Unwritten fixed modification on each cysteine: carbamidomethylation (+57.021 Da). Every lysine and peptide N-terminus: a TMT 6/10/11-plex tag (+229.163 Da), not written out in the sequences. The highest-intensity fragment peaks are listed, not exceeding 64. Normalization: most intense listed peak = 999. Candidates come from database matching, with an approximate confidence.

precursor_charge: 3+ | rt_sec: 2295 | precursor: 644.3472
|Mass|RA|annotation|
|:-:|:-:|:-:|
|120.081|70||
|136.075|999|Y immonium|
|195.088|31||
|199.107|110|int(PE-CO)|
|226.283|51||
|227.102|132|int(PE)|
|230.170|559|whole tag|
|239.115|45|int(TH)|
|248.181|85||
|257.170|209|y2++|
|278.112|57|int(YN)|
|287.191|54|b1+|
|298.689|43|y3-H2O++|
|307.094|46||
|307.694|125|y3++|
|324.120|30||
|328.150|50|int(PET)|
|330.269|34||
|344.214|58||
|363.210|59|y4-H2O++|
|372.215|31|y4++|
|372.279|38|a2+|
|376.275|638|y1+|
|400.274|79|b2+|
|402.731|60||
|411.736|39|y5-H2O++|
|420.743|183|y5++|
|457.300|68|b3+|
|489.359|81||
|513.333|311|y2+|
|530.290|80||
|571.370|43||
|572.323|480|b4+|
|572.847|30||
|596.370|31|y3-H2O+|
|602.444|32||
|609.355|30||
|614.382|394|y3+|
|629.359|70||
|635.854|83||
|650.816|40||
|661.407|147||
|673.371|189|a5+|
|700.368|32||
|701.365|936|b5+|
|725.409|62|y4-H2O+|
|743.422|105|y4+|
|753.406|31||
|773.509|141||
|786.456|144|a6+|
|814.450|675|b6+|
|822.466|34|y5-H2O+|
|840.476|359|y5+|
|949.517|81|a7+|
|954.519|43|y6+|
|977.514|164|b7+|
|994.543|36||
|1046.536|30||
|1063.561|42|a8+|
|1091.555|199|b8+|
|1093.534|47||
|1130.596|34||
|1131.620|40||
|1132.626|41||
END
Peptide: GIGDELYNPETHK
Match probability: 99%
PTMs: only the fixed ones | Molecular formula: C80[13C]8H137N19[15N]2O27 | Calculated mass: 1930.0202 Da | Backbone bonds with an ion: 12 of 12 | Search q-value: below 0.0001 | From protein: Polyamine-transporting ATPase 13A3 (ATP13A3, Q9H7F0) | Location: 343-355 | Organism: Homo sapiens | Precursor neutral mass: 1930.020 Da

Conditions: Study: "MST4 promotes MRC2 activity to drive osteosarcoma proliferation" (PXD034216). Organism: Homo sapiens. Conditions of this sample: strain: SaOS-2; material: osteosarcoma cells; tmt mix: MST4 overexpression and empty vector control, three replicates each. Proteins were cut into peptides with trypsin. MS/MS on Orbitrap Fusion, fragmentation by HCD.